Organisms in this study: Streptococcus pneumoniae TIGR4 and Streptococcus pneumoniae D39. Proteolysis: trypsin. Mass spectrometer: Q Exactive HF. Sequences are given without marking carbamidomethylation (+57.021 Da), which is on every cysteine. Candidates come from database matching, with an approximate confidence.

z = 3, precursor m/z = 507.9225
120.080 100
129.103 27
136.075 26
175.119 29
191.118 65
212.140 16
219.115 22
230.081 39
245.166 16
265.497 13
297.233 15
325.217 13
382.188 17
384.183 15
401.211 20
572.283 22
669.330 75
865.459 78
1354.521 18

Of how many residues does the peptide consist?
Its length is 13 residues.

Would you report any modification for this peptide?
Yes. To be listed: oxidation on M4.

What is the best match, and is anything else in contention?
AFYM[Oxidation]KPVPGNPER 99%

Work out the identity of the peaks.
120.080 immonium F; 865.459 y8; 669.330 y6; 191.118 a2; 175.119 y1; 136.075 immonium Y; 219.115 b2; 572.283 y5; 401.211 y3; 384.183 y3-17

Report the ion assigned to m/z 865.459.
The ion y8 gives the peak at m/z 865.459; it corresponds to the last 8 residues (PVPGNPER), charge 1+.

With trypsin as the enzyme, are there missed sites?
Count: 0.

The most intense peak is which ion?
The ion at m/z 120.080 is immonium F, corresponding to the immonium ion of phenylalanine.

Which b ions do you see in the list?
b2.